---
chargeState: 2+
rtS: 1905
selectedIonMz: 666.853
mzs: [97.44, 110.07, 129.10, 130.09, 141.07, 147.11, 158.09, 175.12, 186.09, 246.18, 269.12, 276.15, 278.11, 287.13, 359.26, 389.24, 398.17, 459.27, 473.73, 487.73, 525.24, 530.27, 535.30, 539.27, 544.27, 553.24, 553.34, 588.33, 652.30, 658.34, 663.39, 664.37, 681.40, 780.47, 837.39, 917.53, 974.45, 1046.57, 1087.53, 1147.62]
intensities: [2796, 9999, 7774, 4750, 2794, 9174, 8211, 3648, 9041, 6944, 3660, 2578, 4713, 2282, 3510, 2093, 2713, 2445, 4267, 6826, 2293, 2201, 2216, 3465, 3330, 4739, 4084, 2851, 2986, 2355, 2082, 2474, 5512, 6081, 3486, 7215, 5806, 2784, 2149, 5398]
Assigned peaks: {"y1 +K": 147.11, "y2 +V": 246.18, "y3 +L": 359.26, "y6 +QGH": 681.40, "y7 +V": 780.47, "y8 +H": 917.53, "y8²⁺": 459.27, "y9 +E": 1046.57, "y10 +T": 1147.62, "b2 +NA": 186.09, "b3 +T": 287.13, "b6 +EHV": 652.30, "b8 +QG": 837.39, "b9 +H": 974.45, "b9²⁺": 487.73, "b10 +L": 1087.53, "b10²⁺": 544.27, "y1-H2O": 129.10, "y1-NH3": 130.09, "y6-NH3": 664.37, "b3-H2O": 269.12, "b4-H2O": 398.17, "a2": 158.09, "prec-NH3²⁺": 658.34, "imm(H)": 110.07}
Ranked matches:
1. NATEHVQGHLVK, 0.99
Modifications: none
Formula: C57H93N19O18
Calculated monoisotopic mass: 1331.6946 Da
Bond coverage: 9 of 11
Species: Mus musculus

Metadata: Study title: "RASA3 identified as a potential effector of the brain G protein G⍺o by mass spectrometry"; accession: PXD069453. Sample from Mus musculus. Sample details: material: whole brain lysate immunoprecipitate; treatment: anti-Gαo IP, GTPγS; dose: 100 µM nucleotide; extract: gel plug in-gel tryptic digest. The digest was prepared with trypsin. Measurements were performed with Q Exactive Plus as the instrument.